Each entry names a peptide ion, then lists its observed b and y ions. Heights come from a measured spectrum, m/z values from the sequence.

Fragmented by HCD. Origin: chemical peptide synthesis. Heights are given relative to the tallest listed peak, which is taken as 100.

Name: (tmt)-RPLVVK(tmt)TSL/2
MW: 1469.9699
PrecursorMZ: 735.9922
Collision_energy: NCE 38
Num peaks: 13
386.271 100 b1
543.360 1 y8++
576.405 21 b6++
596.408 4 b3
626.929 15 b7++
670.445 16 b8++
677.440 21 y4
695.477 6 b4
776.508 15 y5
794.545 5 b5
875.576 8 y6
988.660 2 y7
1085.713 72 y8

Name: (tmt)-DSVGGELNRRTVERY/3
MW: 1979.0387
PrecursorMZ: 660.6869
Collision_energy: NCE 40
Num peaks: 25
182.081 21 y1
338.182 68 y2
345.197 100 b1
412.225 9 y6++
432.229 56 b2
467.225 9 y3
490.275 12 y7++
531.298 39 b3
547.297 5 y8++
566.293 25 y4
579.309 21 b9++
588.319 42 b4
603.839 16 y9++
645.341 61 b5
657.360 7 b10++
667.341 28 y5
668.360 14 y10++
707.884 11 b11++
757.418 9 b12++
774.383 95 b6
818.432 12 y14++
821.939 44 b13++
823.442 21 y6
887.467 12 b7
1001.510 9 b8

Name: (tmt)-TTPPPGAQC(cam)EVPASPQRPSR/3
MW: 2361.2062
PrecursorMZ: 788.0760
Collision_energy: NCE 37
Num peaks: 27
175.119 18 y1
258.156 4 y4++
331.218 45 b1
359.204 37 y3
370.712 8 y6++
432.266 100 b2
498.273 61 y9++
529.318 5 b3
547.807 48 y10++
626.371 6 b4
692.344 9 y12++
740.416 7 y6
756.373 8 y13++
780.445 20 b6
791.891 4 y14++
827.448 4 y7
851.482 36 b7
868.928 15 y16++
917.455 30 y17++
965.981 78 y18++
979.541 47 b8
995.538 43 y9
1002.512 4 b17++
1016.505 15 y19++
1094.607 12 y10
1268.614 12 b10
1367.683 8 b11

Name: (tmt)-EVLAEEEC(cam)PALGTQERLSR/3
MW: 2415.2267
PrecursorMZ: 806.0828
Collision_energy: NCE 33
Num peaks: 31
175.119 55 y1
262.151 13 y2
266.172 60 y4++
359.213 65 b1
375.235 16 y3
394.722 5 y6++
445.246 9 y7++
458.281 57 b2
473.757 13 y8++
530.299 10 y9++
531.336 8 y4
571.365 55 b3
614.344 53 y11++
642.402 57 b4
694.359 97 y12++
758.880 52 y13++
771.445 82 b5
823.402 42 y14++
887.923 18 y15++
889.485 6 y7
900.488 59 b6
923.442 34 y16++
946.506 16 y8
979.984 34 y17++
1021.507 7 b16++
1029.530 100 b7
1059.591 6 y9
1121.565 20 b18++
1189.561 28 b8
1227.680 11 y11
1357.651 5 b10

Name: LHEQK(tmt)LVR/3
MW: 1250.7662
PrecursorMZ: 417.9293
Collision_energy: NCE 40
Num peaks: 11
175.119 77 y1
251.150 54 b2
274.187 9 y2
372.768 11 y4++
380.193 4 b3
387.271 11 y3
433.258 7 b5++
436.798 46 y5++
501.319 100 y6++
569.848 9 y7++
1001.630 2 y6

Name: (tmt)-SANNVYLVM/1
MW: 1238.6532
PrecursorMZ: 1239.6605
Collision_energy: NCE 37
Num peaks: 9
249.127 1 y2
317.202 13 b1
388.239 13 b2
502.282 31 b3
616.325 100 b4
715.394 59 b5
878.457 45 b6
991.541 12 b7
1090.609 2 b8

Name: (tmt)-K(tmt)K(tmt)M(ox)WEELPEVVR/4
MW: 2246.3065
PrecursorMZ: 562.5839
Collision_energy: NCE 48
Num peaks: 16
175.119 100 y1
274.187 12 y2
294.218 9 b1++
300.179 7 y5++
315.567 5 b2+++
373.256 33 y3
472.847 5 b2++
502.298 19 y4
512.633 7 b6+++
587.428 9 b1
599.351 59 y5
712.435 15 y6
768.447 3 b6++
841.478 7 y7
970.520 4 y8
1156.600 3 y9

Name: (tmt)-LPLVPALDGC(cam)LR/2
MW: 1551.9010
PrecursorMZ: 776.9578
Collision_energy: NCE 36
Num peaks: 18
175.119 8 y1
288.203 2 y2
343.254 77 b1
440.307 4 b2
451.232 2 y8++
505.255 61 y4
553.391 19 b3
620.282 3 y5
652.460 27 b4
733.366 2 y6
804.403 2 y7
820.549 3 b6
901.456 44 y8
1000.524 7 y9
1048.660 5 b8
1113.609 4 y10
1210.661 100 y11
1378.797 1 b11

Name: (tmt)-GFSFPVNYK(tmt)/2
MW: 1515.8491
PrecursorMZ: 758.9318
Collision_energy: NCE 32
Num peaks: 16
287.192 14 b1
376.276 51 y1
434.260 22 b2
498.789 2 y6++
521.292 39 b3
539.339 21 y2
653.382 29 y3
668.361 66 b4
752.450 8 y4
765.413 7 b5
849.503 100 y5
864.482 16 b6
978.525 20 b7
996.572 19 y6
1083.604 19 y7
1230.672 8 y8